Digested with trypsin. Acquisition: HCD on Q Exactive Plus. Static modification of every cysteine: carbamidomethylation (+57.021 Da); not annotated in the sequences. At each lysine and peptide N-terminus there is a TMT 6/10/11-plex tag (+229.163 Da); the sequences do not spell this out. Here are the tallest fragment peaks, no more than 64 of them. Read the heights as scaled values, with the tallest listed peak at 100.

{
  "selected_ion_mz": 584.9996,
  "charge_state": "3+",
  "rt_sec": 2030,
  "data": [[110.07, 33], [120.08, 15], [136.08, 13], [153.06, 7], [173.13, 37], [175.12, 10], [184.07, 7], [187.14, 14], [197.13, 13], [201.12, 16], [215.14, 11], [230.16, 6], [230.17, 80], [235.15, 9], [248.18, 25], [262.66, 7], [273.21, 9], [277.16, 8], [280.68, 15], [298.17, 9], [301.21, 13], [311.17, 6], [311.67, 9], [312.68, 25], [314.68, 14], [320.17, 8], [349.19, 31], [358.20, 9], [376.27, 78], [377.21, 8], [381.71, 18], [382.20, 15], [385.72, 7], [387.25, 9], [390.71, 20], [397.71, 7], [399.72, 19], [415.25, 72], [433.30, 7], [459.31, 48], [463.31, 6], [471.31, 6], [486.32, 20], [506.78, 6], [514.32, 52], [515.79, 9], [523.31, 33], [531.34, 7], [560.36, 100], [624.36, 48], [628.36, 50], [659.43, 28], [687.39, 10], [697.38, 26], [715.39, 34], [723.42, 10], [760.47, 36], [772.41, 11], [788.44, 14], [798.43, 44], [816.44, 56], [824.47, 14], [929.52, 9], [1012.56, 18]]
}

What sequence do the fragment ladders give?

Precursor record: m/z 584.9996 | charge 3+ | neutral mass 1751.977 Da.

y series from the C-terminal end, starting value H2O + H+ (19.018):
y1 376.27: +357.25 = K(+229.16)
y2 523.31: +147.04 = M(+15.99)
y3 624.36: +101.05 = T
y4 723.42: +99.06 = V
y5 824.47: +101.05 = T
What remains between the final y ion and the whole peptide (MH+)? 928.51 = a gap, left open

The b series goes from the N-terminus, and its starting value is a proton (1.007):
b1 301.21: +300.20 = A with the terminal +229.16
b2 415.25: +114.04 = N
b3 514.32: +99.07 = V
b4 628.36: +114.04 = N
b5 715.39: +87.03 = S
b6 816.44: +101.05 = T
b7 929.52: +113.08 = L/I

Peptide match ANVNSTITVTM[Oxidation]K; calc. mass 1751.986 Da. Note that the steps do not separate L from I.

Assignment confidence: 0.99
Interpreted peaks:
560.36 → y3-CH4SO
230.17 → intact tag
376.27 → y1
415.25 → b2
816.44 → b6
514.32 → b3
628.36 → b4
624.36 → y3
459.31 → y2-CH4SO
798.43 → b6-H2O
173.13 → internal TV-CO
760.47 → y5-CH4SO
715.39 → b5
523.31 → y2
659.43 → y4-CH4SO
697.38 → b5-H2O
312.68 → y3 2+
486.32 → a3
1012.56 → b8-H2O
201.12 → internal TV
280.68 → y3-CH4SO 2+
788.44 → a6
187.14 → internal TI-CO
824.47 → y5
197.13 → internal TI-H2O
301.21 → b1
215.14 → internal TI
723.42 → y4
687.39 → a5
273.21 → a1
929.52 → b7
387.25 → a2